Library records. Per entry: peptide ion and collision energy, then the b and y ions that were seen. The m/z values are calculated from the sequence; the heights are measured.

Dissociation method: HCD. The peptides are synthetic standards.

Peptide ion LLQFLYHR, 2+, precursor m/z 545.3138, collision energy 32
175.119  32 "y1+"
227.175  27 "b2+"
294.666  2 "y4++"
312.178  18 "y2+"
355.234  16 "b3+"
368.200  3 "y5++"
432.230  11 "y6++"
475.241  37 "y3+"
488.772  15 "y7++"
502.302  5 "b4+"
588.325  40 "y4+"
615.386  1 "b5+"
735.394  93 "y5+"
863.452  100 "y6+"
915.509  2 "b7+"
976.536  12 "y7+"

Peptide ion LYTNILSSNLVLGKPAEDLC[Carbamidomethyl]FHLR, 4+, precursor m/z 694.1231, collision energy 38
175.119  34 "y1+"
277.155  28 "b2+"
288.203  11 "y2+"
378.202  5 "b3+"
425.262  11 "y3+"
492.245  9 "b4+"
545.261  4 "y8++"
572.330  19 "y4+"
580.779  3 "y9++"
605.329  10 "b5+"
629.306  39 "y10++"
693.353  9 "y11++"
721.864  12 "y12++"
732.361  23 "y5+"
778.406  18 "y13++"
827.940  10 "y14++"
845.445  44 "y6+"
884.482  4 "y15++"
960.472  14 "y7+"
985.020  5 "y17++"
1028.536  7 "y18++"
1085.078  7 "y19++"
1089.515  11 "y8+"
1160.552  12 "y9+"
1257.604  100 "y10+"
1442.721  18 "y12+"
1555.805  12 "y13+"

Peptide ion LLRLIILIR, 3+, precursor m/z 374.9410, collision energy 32
175.119  93 "y1+"
227.175  19 "b2+"
288.203  48 "y2+"
383.277  54 "b3+"
401.287  100 "y3+"
448.824  18 "y7++"
496.361  36 "b4+"
505.366  54 "y8++"
514.371  58 "y4+"
609.445  55 "b5+"
722.529  19 "b6+"

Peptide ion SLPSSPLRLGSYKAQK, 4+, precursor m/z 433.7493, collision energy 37
147.113  94 "y1+"
201.123  76 "b2+"
275.171  36 "y2+"
346.208  75 "y3+"
420.919  34 "y11+++"
474.303  17 "y4+"
525.806  8 "y9++"
582.348  29 "y10++"
630.875  97 "y11++"
637.367  12 "y5+"
674.391  46 "y12++"
717.907  100 "y13++"
781.420  11 "y7+"
894.504  9 "y8+"
1260.742  12 "y11+"

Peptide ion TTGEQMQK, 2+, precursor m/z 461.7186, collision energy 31
147.113  40 "y1+"
267.639  2 "y4++"
275.171  28 "y2+"
534.270  100 "y4+"
648.266  15 "b6+"

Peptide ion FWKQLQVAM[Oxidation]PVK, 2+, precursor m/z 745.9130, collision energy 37
147.113  38 "y1+"
246.181  11 "y2+"
334.155  32 "b2+"
343.234  100 "y3+"
451.262  2 "y8++"
490.269  14 "y4+"
501.282  2 "b8++"
561.307  17 "y5+"
579.339  6 "y10++"
590.309  23 "b4+"
660.375  10 "y6+"
703.393  3 "b5+"
788.433  6 "y7+"
831.451  3 "b6+"
901.518  14 "y8+"
930.520  2 "b7+"
1001.557  3 "b8+"
1029.576  11 "y9+"
1157.671  6 "y10+"